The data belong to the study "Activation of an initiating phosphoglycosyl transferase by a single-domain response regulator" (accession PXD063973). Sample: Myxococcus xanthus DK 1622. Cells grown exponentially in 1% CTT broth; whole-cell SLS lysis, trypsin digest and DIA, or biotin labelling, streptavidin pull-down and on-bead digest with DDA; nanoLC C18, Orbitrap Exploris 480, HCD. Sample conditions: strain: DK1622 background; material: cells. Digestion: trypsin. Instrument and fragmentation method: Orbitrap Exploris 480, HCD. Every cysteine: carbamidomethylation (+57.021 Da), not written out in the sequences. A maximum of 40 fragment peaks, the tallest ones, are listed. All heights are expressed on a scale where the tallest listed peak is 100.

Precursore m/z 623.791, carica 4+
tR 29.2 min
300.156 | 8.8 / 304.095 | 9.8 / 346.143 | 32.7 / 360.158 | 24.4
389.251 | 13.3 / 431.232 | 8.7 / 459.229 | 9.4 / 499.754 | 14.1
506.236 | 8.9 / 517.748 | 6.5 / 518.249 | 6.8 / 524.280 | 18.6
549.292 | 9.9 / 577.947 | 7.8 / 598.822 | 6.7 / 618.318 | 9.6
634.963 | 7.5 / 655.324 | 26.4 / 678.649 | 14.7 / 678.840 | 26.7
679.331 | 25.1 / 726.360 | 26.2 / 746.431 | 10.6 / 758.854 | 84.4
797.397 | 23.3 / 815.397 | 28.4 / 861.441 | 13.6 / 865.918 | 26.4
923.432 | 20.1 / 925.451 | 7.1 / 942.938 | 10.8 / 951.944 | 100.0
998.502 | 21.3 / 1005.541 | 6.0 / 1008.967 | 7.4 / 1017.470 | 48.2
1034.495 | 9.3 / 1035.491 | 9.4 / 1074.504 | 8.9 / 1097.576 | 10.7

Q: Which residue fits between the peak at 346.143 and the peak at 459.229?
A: That is a gap of 113.086, so it matches leucine or isoleucine (L/I) (residue mass 113.084).

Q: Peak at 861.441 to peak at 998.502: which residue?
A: The spacing of 137.061 matches histidine (H), whose residue mass is 137.059.

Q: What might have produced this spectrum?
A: VMDLMGDTLCCVVHDKNDLTR
Match probability: 99%

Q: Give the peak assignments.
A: internal MGD (304.095), b3 (346.143), internal MDL (360.158), y3 (389.251), a4 (431.232), b4 (459.229), y8(2+) (499.754), y12(3+) (506.236), y9(2+) (549.292), y10(2+) (598.822), y5 (618.318), y16(3+) (634.963), y17(3+) (678.649), y11(2+) (678.840), y12(2+) (758.854), y13(2+) (815.397), y7 (861.441), y14(2+) (865.918), y15(2+) (923.432), y16-H2O(2+) (942.938), y16(2+) (951.944), y8 (998.502), y17(2+) (1017.470), y9 (1097.576)

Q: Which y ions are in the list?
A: y3, y5, y7, y8, y9, y10, y11, y12, y13, y14, y15, y16 and y17.

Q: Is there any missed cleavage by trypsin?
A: Yes: after K16 (1 in all).

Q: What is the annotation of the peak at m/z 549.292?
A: The identity of the m/z 549.292 peak is y9(2+): the last 9 residues (VHDKNDLTR), charge 2+.

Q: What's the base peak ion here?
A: m/z 951.944 is due to y16(2+), that is, the last 16 residues (GDTLCCVVHDKNDLTR), charge 2+.